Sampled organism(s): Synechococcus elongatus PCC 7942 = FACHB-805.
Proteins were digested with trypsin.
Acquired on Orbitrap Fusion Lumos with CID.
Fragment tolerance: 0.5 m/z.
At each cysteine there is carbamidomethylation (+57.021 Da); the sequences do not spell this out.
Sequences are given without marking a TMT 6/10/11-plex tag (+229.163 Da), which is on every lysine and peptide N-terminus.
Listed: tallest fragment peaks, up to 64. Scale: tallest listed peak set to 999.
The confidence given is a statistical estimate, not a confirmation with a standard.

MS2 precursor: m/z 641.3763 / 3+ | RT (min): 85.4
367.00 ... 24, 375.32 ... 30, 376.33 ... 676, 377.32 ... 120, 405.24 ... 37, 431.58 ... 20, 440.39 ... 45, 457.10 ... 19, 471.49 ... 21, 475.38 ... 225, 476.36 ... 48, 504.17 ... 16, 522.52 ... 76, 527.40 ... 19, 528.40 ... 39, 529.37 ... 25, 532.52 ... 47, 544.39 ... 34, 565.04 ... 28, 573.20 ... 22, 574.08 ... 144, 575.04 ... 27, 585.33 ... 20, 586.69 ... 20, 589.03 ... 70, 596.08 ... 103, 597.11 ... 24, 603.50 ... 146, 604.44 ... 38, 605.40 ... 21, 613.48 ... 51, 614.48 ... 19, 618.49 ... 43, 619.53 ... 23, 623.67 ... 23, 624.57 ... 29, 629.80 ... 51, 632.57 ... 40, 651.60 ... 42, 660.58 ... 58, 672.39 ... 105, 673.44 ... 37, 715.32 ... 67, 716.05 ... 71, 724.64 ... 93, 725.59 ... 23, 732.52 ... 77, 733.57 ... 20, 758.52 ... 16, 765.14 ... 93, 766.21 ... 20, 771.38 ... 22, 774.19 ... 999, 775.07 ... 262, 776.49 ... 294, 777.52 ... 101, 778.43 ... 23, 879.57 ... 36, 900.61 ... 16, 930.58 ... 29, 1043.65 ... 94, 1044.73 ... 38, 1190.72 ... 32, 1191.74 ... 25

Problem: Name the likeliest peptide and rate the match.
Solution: QLFGTPGLFEQVK, very strong, 99%

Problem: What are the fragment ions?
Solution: 376.33 y1, 377.32 y1 isotope, 471.49 b2, 475.38 y2, 476.36 y2 isotope, 574.08 y8++, 596.08 b9++, 603.50 y3, 604.44 y3 isotope, 618.49 b3, 619.53 b3 isotope, 624.57 y9++, 724.64 b11++, 732.52 y4, 733.57 y4 isotope, 765.14 b12-H2O++, 774.19 b12++, 776.49 b5, 777.52 b5 isotope, 879.57 y5, 930.58 b7, 1043.65 b8, 1044.73 b8 isotope, 1190.72 b9, 1191.74 b9 isotope

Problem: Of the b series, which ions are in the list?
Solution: b2, b3, b5, b7, b8, b9, b11 and b12.

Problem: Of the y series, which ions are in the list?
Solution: y1, y2, y3, y4, y5, y8 and y9.

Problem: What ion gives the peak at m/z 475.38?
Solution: Identity of m/z 475.38: y2 - the last 2 residues (VK), charge 1+.